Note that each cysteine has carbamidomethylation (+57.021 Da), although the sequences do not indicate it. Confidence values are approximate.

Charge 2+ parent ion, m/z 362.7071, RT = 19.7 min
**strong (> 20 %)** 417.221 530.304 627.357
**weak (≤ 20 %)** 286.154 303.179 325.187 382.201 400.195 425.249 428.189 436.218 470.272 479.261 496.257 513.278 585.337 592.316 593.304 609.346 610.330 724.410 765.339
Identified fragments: y3-NH3 286.15 | y3 303.18 | internal PLN 325.19 | y4-NH3 400.20 | y4 417.22 | b5 479.26 | y5-NH3 513.28 | y5 530.30 | y6-NH3 610.33 | y6 627.36 | precursor 724.41
Proposed sequence: PPLNGAR
Match confidence: confident
Close rivals: none found
Modified residues: none | Elemental formula: C31H53N11O9 | Cleavages seen: 5 of 6 | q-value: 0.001 | From protein: Aspartate aminotransferase, mitochondrial (Got2, P05202) | Location: 319-325

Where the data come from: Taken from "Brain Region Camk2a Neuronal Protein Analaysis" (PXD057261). The sample originates from Mus musculus. Conditions of this sample: extract: BONCAT-labelled protein enrichment (DBCO beads). Proteolysis: trypsin. Acquisition was done on timsTOF Pro.